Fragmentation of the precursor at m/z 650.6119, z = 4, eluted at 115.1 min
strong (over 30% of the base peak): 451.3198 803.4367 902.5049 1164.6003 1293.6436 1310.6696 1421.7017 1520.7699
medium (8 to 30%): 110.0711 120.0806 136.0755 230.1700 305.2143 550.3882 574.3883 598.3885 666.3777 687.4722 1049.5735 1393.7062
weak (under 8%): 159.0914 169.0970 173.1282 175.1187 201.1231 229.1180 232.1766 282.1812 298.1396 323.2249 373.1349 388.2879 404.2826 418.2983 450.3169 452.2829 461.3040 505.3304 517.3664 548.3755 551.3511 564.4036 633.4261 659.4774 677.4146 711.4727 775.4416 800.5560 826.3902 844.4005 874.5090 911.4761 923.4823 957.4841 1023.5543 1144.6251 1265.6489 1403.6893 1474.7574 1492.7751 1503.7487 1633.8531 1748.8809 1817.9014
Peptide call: [TMTpro]-FVDHVFDEQVIDSLTVK[TMTpro]
Probability: 99%
PTMs: a TMTpro tag on the N-terminus and a TMTpro tag on K17 | Monoisotopic mass: 2598.4190 Da | Taxon: Mus musculus
Peak annotations: {"b9": 1421.7017, "y1": 451.3198, "b8": 1293.6436, "b4": 803.4367, "b7": 1164.6003, "b5": 902.5049, "b10": 1520.7699, "y2": 550.3882, "b3": 666.3777, "a9": 1393.7062, "b6": 1049.5735, "immonium H": 110.0711, "immonium F": 120.0806, "whole tag": 305.2143, "a10": 1492.7751, "internal SL-CO": 173.1282, "a8": 1265.6489, "b12": 1748.8809, "a4": 775.4416, "b9-H2O": 1403.6893, "a5": 874.5090, "b1": 452.2829, "b10-NH3": 1503.7487, "b13-H2O": 1817.9014, "internal SL": 201.1231, "internal ID": 229.1180, "b2": 551.3511, "y3-H2O": 633.4261, "internal DEQ": 373.1349, "b11": 1633.8531}

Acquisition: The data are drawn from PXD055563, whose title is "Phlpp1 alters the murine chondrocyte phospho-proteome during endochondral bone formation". This sample is of Mus musculus origin. Sample conditions: material: chondrocytes; extract: total protein (unenriched); fraction: 06. The digest was prepared with trypsin. The peptides were measured on Orbitrap Fusion Lumos.